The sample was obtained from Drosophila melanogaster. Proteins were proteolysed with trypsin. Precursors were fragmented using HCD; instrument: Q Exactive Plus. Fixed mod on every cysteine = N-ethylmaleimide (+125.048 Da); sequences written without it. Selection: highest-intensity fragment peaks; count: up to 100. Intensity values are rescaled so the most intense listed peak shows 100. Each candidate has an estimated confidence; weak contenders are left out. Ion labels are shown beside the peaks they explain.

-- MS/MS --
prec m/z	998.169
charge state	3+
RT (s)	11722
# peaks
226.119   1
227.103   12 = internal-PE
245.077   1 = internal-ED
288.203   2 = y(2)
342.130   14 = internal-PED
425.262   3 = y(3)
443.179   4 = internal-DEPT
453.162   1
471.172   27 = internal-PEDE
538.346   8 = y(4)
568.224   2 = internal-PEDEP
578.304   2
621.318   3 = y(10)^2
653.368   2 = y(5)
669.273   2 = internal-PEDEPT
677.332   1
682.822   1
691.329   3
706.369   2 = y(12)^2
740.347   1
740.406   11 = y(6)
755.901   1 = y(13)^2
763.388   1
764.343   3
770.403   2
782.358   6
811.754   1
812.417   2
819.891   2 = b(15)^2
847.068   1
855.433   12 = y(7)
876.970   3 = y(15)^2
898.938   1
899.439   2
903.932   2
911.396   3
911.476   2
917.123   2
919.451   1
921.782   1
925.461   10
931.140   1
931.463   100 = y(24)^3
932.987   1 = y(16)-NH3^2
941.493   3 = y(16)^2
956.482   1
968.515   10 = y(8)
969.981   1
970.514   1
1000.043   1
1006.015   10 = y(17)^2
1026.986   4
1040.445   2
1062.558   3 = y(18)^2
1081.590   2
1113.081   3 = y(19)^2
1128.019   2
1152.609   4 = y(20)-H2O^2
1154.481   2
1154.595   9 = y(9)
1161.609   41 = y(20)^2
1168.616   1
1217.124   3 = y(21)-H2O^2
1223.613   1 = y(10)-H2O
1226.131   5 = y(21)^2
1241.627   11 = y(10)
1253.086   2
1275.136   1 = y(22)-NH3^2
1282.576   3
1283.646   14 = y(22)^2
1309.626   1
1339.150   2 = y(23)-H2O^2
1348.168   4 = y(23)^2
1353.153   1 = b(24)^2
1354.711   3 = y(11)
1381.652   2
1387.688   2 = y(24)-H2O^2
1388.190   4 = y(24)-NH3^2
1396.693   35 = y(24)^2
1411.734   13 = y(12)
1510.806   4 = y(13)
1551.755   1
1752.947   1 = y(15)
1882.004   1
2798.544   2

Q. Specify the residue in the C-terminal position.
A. Arginine (R).

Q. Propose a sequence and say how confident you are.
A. TVPEDEPTIEENKVGLSWLDSDLHLR
Conf.: 0.99